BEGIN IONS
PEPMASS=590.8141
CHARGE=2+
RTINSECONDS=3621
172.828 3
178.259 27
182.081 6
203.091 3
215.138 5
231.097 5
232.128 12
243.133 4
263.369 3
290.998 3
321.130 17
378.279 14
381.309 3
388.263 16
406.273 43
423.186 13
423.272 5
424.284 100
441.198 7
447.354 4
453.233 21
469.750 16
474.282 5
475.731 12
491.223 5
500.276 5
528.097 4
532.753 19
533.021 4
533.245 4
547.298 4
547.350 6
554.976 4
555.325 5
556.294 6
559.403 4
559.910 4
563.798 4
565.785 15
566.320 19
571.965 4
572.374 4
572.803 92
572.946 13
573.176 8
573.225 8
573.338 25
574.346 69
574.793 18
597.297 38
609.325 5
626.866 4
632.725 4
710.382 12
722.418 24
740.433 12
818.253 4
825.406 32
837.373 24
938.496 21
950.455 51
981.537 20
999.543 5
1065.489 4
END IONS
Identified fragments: 182.081 = y1, 441.198 = y4, 597.297 = y5, 710.382 = y6, 938.496 = y8, 469.750 = y8^2, 243.133 = b2, 740.433 = b6, 999.543 = b9, 500.276 = b9^2, 423.186 = y4-H2O, 453.233 = b4-H2O, 566.320 = b5-H2O, 722.418 = b6-H2O, 981.537 = b9-H2O, 215.138 = a2
Candidates:
1. LEDILRTTGY [80%]
2. ELDILRTTGY [15%]

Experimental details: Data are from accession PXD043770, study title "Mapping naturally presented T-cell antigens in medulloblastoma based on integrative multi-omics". The sample was prepared from Homo sapiens. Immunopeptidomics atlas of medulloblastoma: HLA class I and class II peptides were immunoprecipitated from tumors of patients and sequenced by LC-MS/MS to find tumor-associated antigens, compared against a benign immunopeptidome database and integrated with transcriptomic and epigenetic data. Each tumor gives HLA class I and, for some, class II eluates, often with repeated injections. The peptides went into the measurement without being digested by a protease. The fragmentation method was CID, and the measurements were made on Orbitrap Fusion Lumos.